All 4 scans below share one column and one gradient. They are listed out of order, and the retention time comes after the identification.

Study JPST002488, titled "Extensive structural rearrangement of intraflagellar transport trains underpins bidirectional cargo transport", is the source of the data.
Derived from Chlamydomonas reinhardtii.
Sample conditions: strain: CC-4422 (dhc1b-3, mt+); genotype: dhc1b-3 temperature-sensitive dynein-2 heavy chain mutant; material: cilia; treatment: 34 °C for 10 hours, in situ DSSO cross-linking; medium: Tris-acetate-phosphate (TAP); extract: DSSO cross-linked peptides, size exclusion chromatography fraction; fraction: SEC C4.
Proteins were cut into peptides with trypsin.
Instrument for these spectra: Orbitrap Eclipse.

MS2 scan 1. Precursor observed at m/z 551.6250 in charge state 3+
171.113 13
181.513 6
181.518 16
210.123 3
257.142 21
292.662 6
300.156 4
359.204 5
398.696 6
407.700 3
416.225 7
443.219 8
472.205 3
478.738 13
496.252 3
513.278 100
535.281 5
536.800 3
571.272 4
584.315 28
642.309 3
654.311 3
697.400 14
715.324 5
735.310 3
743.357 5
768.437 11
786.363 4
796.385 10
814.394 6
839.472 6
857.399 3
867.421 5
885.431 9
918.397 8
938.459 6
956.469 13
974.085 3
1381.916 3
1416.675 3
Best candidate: AVEAEAATAAALAPGPSR
Match probability: 0.99
Also possible: none found
Assignments:
359.204  y3
416.225  y4
513.278  y5
257.142  y5++
584.315  y6
292.662  y6++
697.400  y7
768.437  y8
839.472  y9
171.113  b2
300.156  b3
571.272  b6
642.309  b7
743.357  b8
814.394  b9
885.431  b10
956.469  b11
496.252  y5-NH3
796.385  b9-H2O
867.421  b10-H2O
938.459  b11-H2O
RT (min): 37.6

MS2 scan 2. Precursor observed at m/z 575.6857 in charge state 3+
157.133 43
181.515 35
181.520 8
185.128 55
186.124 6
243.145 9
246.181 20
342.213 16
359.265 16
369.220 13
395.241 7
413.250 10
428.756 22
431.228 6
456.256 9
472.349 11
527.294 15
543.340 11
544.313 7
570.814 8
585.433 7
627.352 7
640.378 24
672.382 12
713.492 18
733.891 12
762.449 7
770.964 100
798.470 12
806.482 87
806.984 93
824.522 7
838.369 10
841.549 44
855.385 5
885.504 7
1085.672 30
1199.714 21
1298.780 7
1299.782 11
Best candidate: IAGGKVNPFQQLLLVK
Match probability: 0.99
Also possible: none found
Assignments:
246.181  y2
359.265  y3
472.349  y4
585.433  y5
713.492  y6
841.549  y7
1085.672  y9
543.340  y9++
1199.714  y10
1298.780  y11
770.964  y14++
806.482  y15++
185.128  b2
640.378  b7
369.220  b8++
570.814  b11++
627.352  b12++
824.522  y7-NH3
762.449  y14-NH3++
157.133  a2
186.124  internal-GK
243.145  internal-GGK
342.213  internal-KVN
806.984  y15++ isotope
RT (min): 57.9

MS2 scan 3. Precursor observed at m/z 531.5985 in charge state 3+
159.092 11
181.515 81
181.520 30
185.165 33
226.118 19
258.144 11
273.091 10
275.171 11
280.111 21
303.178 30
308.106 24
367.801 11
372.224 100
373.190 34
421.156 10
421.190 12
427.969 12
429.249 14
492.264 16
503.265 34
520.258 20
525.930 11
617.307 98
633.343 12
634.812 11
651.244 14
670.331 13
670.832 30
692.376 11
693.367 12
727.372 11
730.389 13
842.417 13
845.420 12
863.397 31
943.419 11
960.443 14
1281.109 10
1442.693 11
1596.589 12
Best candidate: LVC[Carbamidomethyl]FIDDLNMPQK
Match probability: 0.99
Also possible: none found
Assignments:
275.171  y2
372.224  y3
503.265  y4
617.307  y5
730.389  y6
845.420  y7
960.443  y8
373.190  b3
520.258  b4
633.343  b5
863.397  b7
258.144  y2-NH3
943.419  y8-NH3
185.165  a2
492.264  a4
226.118  internal-PQ
280.111  internal-C[Carbamidomethyl]F-CO
308.106  internal-C[Carbamidomethyl]F
421.190  internal-C[Carbamidomethyl]FI
RT (min): 61.8

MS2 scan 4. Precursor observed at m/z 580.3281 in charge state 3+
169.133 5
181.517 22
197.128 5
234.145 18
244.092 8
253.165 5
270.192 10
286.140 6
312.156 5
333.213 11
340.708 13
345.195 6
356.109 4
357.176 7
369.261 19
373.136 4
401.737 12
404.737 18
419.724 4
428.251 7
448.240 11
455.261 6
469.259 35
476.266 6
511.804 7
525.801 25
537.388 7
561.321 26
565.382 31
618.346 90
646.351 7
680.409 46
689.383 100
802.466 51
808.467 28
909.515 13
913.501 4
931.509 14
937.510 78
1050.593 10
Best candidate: LRVPVDQELAGLDVSK
Match probability: 0.99
Also possible: none found
Assignments:
234.145  y2
333.213  y3
448.240  y4
561.321  y5
618.346  y6
689.383  y7
345.195  y7++
802.466  y8
401.737  y8++
931.509  y9
270.192  b2
369.261  b3
565.382  b5
680.409  b6
340.708  b6++
808.467  b7
404.737  b7++
937.510  b8
469.259  b8++
1050.593  b9
525.801  b9++
913.501  y9-H2O
253.165  b2-NH3
537.388  a5
909.515  a8
169.133  internal-VP-CO
197.128  internal-VP
244.092  internal-DQ
286.140  internal-GLD
312.156  internal-PVD
357.176  internal-AGLD
373.136  internal-DQE
RT (min): 48.2